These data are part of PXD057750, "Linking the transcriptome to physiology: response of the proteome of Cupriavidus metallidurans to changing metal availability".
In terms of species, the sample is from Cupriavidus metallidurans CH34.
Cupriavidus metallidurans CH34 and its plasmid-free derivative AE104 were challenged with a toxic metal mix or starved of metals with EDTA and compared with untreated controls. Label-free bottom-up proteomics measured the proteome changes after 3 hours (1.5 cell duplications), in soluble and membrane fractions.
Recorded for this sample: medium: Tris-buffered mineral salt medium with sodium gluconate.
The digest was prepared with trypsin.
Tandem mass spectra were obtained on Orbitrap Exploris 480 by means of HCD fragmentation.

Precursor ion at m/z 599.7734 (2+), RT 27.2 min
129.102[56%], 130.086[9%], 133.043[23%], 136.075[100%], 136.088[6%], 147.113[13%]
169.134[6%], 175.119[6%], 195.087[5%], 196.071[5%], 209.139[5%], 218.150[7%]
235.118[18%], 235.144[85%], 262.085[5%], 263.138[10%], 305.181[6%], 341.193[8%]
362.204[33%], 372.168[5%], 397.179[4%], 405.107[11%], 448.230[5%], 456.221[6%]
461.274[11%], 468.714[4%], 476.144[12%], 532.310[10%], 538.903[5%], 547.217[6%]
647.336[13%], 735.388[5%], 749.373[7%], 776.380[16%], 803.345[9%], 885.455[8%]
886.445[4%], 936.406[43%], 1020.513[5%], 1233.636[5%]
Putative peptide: YVC(+57.02)EN(+0.98)AVGSAK
Certainty: 99%
Modified residues: carbamidomethylation on C3 and deamidation on N5; Formula: C50H79N13O19S; Monoisotopic mass: 1197.5336 Da; Error: -1.1 ppm; Intensity explained: 77%; Backbone bonds with an ion: 9 of 10; Source protein: DNA topoisomerase (topB, Q1LHD5); Location: 748-758; Taxon: Cupriavidus metallidurans; Measured neutral mass: 1197.532 Da; Stretches of unproven order: Y1-V2
Annotated peaks:
mz,ion
136.075,Imm-Y
235.144,a2
129.102,y1-H2O
936.406,y9
362.204,y4
133.043,Imm-C(cam)
776.380,y8
647.336,y7
147.113,y1
476.144,internal-C(+57.02)EN(+0.98)A
461.274,y5
405.107,internal-C(+57.02)EN(+0.98)
532.310,y6
263.138,b2
130.086,y1-NH3
218.150,y2
305.181,y3
468.714,y9^2